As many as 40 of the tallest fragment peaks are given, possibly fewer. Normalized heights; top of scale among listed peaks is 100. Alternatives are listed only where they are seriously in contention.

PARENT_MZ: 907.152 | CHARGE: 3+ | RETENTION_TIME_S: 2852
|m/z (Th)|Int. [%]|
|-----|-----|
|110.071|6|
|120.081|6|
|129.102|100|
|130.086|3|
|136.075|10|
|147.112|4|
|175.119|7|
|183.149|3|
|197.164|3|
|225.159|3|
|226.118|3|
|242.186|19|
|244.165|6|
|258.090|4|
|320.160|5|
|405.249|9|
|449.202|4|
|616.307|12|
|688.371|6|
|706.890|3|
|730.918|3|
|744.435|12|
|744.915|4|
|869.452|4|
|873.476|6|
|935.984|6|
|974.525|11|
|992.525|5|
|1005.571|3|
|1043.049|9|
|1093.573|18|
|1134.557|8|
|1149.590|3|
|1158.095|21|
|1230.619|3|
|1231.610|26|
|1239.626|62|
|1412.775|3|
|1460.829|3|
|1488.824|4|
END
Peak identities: 136.075 Y immonium | 175.119 y1 | 225.159 b2-NH3 | 242.186 b2 | 258.090 PC[Carbamidomethyl] internal | 405.249 b3 | 616.307 y11 2+ | 688.371 b11 2+ | 744.435 y7 | 744.915 b12 2+ | 869.452 y22 3+ | 873.476 y8 | 935.984 y16 2+ | 974.525 y9 | 992.525 y17 2+ | 1005.571 b8 | 1043.049 y18 2+ | 1093.573 y19 2+ | 1134.557 y10 | 1149.590 y20-NH3 2+ | 1158.095 y20 2+ | 1230.619 y21-H2O 2+ | 1231.610 y11 | 1239.626 y21 2+ | 1460.829 a12 | 1488.824 b12
Likeliest peptide: LKYETTIRPIC[Carbamidomethyl]LPC[Carbamidomethyl]TEGSIQALR
Estimated probability: 99%
Mods: carbamidomethylation on C11 and carbamidomethylation on C14; Theoretical neutral mass: 2718.4197 Da; Order not fixed by the main ion series: P9-C11, G17-L22

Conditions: Digested with trypsin. The instrument used was Q Exactive HF-X.